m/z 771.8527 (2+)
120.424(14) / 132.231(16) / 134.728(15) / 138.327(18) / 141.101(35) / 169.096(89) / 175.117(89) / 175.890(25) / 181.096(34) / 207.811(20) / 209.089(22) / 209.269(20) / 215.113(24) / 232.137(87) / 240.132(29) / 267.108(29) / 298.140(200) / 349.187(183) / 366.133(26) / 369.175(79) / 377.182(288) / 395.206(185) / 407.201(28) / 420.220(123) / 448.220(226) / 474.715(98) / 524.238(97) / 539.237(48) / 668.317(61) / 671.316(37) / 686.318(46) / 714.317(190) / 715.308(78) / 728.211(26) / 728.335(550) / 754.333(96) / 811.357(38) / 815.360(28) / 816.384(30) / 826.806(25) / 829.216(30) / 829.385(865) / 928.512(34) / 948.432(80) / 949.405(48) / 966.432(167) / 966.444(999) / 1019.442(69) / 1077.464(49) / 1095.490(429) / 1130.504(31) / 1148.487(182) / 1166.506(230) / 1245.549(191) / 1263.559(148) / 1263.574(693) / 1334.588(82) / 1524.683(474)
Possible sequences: {"[-17.0265]-QPAPAEHTGFEYGR": "99%"}
Mods: cyclisation to pyroglutamate on the N-terminus | Precursor mass error: +0.6 ppm | Share of listed intensity explained: 83% | Bond coverage: 12 of 13 | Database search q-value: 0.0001 | Stretches of unproven order: Q1-P2
Labelled peaks: 141.10 -> internal PA-28 | 169.10 -> internal PA | 175.12 -> y1 | 181.10 -> a2 | 209.09 -> b2 | 215.11 -> y2-17 | 232.14 -> y2 | 240.13 -> internal APA | 267.11 -> internal EH | 298.14 -> internal PAE | 349.19 -> a4 | 369.18 -> internal APAE | 377.18 -> b4 | 395.21 -> y3 | 420.22 -> a5 | 448.22 -> b5 | 474.72 -> y8-18^2+ | 524.24 -> y4 | 539.24 -> y9-18^2+ | 671.32 -> y5 | 686.32 -> a7 | 714.32 -> b7 | 728.34 -> y6 | 811.36 -> y7-18 | 815.36 -> b8 | 829.39 -> y7 | 948.43 -> y8-18 | 949.41 -> y8-17 | 966.44 -> y8 | 1019.44 -> b10 | 1077.46 -> y9-18 | 1095.49 -> y9 | 1130.50 -> b11-18 | 1148.49 -> b11 | 1166.51 -> y10 | 1245.55 -> y11-18 | 1263.57 -> y11 | 1334.59 -> y12

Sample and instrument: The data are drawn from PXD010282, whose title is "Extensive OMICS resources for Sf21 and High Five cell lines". Species listed for the study: Spodoptera frugiperda and Trichoplusia ni. Recorded for this sample: strain: High Five; material: cells; extract: tryptic peptides, high pH reversed-phase prefractionated; method: MaxQuant Andromeda peak list, HCD FTMS. Digestion of the proteins employed trypsin. Where isotope peaks gave a fragment's charge, it was converted to its singly charged m/z.